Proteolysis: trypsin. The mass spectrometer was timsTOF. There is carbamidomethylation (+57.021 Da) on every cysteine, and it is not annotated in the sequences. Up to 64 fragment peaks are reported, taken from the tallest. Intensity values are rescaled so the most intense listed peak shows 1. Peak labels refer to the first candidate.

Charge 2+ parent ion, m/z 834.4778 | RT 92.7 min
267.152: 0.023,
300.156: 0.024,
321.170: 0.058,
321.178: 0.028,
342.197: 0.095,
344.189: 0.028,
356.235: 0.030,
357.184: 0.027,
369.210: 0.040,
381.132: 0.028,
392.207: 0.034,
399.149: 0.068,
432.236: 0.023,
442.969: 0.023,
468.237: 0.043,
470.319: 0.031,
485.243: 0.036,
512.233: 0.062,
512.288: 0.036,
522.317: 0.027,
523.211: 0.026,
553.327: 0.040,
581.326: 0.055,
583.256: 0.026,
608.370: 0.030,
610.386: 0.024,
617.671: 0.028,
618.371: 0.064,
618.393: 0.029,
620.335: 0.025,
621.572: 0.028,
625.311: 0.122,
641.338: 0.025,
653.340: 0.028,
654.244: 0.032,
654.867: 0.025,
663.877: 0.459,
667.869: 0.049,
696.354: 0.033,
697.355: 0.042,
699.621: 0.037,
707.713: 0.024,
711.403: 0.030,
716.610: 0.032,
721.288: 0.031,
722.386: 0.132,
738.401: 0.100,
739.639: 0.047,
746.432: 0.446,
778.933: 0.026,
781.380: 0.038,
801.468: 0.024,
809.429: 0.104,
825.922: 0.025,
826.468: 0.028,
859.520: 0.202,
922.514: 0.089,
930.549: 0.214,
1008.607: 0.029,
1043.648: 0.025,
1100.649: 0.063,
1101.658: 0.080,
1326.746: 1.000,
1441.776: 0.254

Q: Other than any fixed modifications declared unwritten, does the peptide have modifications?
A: No modification to report.

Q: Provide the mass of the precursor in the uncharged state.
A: The value is 1666.941 Da, the product of (m/z − 1.00728) and 2.

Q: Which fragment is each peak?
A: 321.18 [y3 +SSK] | 392.21 [y4 +A] | 618.37 [y6 +LI] | 746.43 [y8 +GA] | 859.52 [y9 +L] | 930.55 [y10 +A] | 1043.65 [y11 +L] | 522.32 [y11^2] | 1100.65 [y12 +G] | 1326.75 [y14 +PE] | 663.88 [y14^2] | 1441.78 [y15 +D] | 342.20 [b3 +ILD] | 625.31 [b6 +PEG] | 738.40 [b7 +L] | 809.43 [b8 +A] | 922.51 [b9 +L] | 654.87 [y14-H2O^2] | 399.15 [internal-DPEG] | 468.24 [internal-PEGLA] | 581.33 [internal-PEGLAL] | 1101.66 [y12 iso1]

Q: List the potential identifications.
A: ILDPEGLALGALIASSK [firm, 99%]

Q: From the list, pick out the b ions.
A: b3, b6, b7, b8 and b9.

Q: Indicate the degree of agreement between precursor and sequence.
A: We calculate m/z 834.4825, so the error is -5.7 ppm.